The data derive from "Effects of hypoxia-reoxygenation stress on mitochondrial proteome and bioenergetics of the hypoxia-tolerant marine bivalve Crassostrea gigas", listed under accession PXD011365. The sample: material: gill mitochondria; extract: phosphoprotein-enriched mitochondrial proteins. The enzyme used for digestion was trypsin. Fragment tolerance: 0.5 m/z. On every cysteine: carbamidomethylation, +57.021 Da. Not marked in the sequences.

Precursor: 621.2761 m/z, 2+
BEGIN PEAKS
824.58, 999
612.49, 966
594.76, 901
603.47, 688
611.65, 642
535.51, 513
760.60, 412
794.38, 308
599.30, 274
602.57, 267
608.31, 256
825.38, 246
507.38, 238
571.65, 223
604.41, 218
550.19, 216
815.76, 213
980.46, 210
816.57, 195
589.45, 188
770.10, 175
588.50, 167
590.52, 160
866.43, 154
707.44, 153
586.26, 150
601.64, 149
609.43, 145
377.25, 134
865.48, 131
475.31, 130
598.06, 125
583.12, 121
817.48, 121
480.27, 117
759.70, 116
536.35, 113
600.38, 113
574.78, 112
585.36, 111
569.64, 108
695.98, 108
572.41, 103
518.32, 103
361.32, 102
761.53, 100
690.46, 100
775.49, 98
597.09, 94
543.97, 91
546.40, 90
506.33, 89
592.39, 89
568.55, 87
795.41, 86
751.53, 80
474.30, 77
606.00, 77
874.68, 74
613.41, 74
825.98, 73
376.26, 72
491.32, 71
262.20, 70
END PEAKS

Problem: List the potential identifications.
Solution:
* FNDASVQSDMK, probability 0.99

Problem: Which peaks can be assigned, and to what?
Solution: 262.20 = b2, 376.26 = y3-NH3, 377.25 = b3, 480.27 = y4, 608.31 = y5, 612.49 = p-H2O++, 707.44 = y6, 794.38 = y7, 795.41 = y7 13C, 865.48 = y8, 980.46 = y9

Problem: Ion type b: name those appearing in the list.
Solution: b2 and b3.

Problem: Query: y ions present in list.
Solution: y4, y5, y6, y7, y8 and y9.

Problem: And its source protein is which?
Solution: 71kDa heat shock connate protein (hsp70, Q9XZJ2), residues 80 to 90; number of other genes with the same peptide: 3.